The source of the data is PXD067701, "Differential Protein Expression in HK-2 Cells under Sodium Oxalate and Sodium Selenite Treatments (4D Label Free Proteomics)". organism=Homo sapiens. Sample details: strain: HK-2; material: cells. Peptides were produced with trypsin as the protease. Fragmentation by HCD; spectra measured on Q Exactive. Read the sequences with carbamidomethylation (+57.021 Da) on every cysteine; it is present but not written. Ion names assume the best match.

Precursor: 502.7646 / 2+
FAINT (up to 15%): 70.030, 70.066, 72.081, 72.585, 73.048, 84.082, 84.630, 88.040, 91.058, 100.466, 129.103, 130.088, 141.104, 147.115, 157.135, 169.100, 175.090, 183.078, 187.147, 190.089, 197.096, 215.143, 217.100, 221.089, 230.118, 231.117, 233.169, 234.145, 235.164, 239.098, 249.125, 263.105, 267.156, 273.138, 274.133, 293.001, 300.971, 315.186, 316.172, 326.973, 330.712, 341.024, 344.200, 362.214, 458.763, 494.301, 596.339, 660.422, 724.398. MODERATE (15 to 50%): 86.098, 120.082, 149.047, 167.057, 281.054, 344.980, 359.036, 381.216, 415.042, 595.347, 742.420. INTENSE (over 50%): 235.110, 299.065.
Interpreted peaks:
147.115 y1
234.145 y2
381.216 y3
494.301 y4
595.347 y5
742.420 y6
263.105 b2
129.103 y1-H2O
130.088 y1-NH3
724.398 y6-H2O
88.040 a1
235.110 a2
84.082 K-NH3 immonium
86.098 L/I immonium
120.082 F immonium
Proposed peptides:
  DFFTIFSK: very strong
Modifications: none; Molecular formula: C50H69N9O13; Theoretical neutral mass: 1003.5015 Da; Precursor error: +13.1 ppm; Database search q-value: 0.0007; Protein's organism: Homo sapiens; Peptide ends: one end was not made by the enzyme; Stretches of unproven order: D1-F2